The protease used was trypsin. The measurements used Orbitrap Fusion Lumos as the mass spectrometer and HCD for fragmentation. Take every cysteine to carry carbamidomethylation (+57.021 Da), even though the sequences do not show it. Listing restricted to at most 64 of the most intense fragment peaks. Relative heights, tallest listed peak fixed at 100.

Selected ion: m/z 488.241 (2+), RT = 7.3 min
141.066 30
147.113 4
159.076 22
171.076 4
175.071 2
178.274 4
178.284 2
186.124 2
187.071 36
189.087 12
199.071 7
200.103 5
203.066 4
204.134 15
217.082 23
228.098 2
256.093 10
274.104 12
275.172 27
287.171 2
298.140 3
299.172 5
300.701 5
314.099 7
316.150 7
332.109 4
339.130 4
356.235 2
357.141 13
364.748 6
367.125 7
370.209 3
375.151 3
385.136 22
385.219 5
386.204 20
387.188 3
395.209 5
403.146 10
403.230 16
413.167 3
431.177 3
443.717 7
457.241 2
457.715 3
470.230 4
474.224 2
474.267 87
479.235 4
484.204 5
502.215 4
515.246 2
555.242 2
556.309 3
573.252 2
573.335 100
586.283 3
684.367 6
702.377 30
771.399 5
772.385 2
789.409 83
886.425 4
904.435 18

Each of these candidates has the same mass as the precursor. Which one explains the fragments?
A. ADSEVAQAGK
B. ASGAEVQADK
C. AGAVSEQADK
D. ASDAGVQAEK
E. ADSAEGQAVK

Best fit: A
Matched b and y fragment ions: 16 for A, 4 for B, 6 for C, 5 for D and 7 for E.

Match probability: 0.99
Interpreted peaks:
  147.113 y1
  204.134 y2
  275.172 y3
  403.230 y4
  474.267 y5
  573.335 y6
  287.171 y6++
  702.377 y7
  789.409 y8
  395.209 y8++
  904.435 y9
  187.071 b2
  274.104 b3
  403.146 b4
  502.215 b5
  573.252 b6
  186.124 y2-H2O
  385.219 y4-H2O
  386.204 y4-NH3
  457.241 y5-NH3
  556.309 y6-NH3
  684.367 y7-H2O
  771.399 y8-H2O
  772.385 y8-NH3
  886.425 y9-H2O
  443.717 y9-H2O++
  256.093 b3-H2O
  385.136 b4-H2O
  484.204 b5-H2O
  555.242 b6-H2O
  159.076 a2
  375.151 a4
  479.235 prec-H2O++
  175.071 DS-CO internal
  189.087 SE-CO internal
  199.071 SE-H2O internal
  200.103 AQ internal
  203.066 DS internal
  217.082 SE internal
  298.140 SEV-H2O internal
  299.172 VAQ internal
  314.099 DSE-H2O internal
  316.150 SEV internal
  332.109 DSE internal
  370.209 VAQA internal
  387.188 SEVA internal
  431.177 DSEV internal